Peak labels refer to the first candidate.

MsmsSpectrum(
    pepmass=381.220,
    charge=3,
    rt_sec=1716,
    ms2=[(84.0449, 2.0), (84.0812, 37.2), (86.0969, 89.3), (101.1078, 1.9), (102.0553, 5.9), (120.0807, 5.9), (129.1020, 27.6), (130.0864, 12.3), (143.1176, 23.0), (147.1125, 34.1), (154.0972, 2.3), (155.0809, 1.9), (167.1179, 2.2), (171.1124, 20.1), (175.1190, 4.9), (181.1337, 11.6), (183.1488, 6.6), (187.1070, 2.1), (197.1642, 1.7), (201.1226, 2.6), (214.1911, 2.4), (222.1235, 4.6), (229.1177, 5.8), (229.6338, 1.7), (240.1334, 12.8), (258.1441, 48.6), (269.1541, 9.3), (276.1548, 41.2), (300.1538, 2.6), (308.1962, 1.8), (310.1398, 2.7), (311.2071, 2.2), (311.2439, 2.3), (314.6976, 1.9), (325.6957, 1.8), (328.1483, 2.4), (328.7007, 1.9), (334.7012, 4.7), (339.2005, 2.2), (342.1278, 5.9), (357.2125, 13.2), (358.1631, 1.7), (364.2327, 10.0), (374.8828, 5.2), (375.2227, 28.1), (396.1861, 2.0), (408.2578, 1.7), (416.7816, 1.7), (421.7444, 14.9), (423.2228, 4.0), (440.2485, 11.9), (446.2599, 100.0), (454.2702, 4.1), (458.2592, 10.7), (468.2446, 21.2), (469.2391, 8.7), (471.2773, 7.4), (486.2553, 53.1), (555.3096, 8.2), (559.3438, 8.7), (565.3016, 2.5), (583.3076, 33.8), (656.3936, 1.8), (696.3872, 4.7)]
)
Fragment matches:
* 147.11 = y1
* 276.15 = y2
* 375.22 = y3
* 446.26 = y4
* 559.34 = y5
* 656.39 = y6
* 328.70 = y6^2
* 357.21 = b3
* 486.26 = b4
* 583.31 = b5
* 696.39 = b6
* 129.10 = y1-18
* 130.09 = y1-17
* 258.14 = y2-18
* 339.20 = b3-18
* 468.24 = b4-18
* 565.30 = b5-18
* 101.11 = a1
* 214.19 = a2
* 458.26 = a4
* 555.31 = a5
* 143.12 = int(AV-28)
* 171.11 = int(AV)
* 201.12 = int(ID-28)
* 229.12 = int(ID)
* 300.15 = int(AVE)
* 342.13 = int(DEP)
* 358.16 = int(IDE)
* 84.04 = imm. E-18
* 84.08 = imm. K-17
* 86.10 = imm. L/I
* 102.06 = imm. E
ID: KIDEPIAVEK, 99%
Modifications: none
Chemical formula: C51H88N12O17
Monoisotopic mass: 1140.6390 Da
Share of listed intensity explained: 80%
Cleavages seen: 7 of 9
Protein match: Uncharacterized protein (A0A7M7IMA8)
Order taken from the database: K1-D3

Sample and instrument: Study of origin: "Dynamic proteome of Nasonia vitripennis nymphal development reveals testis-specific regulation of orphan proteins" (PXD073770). Sampled organism(s): Nasonia vitripennis. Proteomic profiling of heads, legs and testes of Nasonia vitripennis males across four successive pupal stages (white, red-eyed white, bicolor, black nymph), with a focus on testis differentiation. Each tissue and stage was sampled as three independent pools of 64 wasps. The protease used was trypsin. Recorded on Q Exactive HF.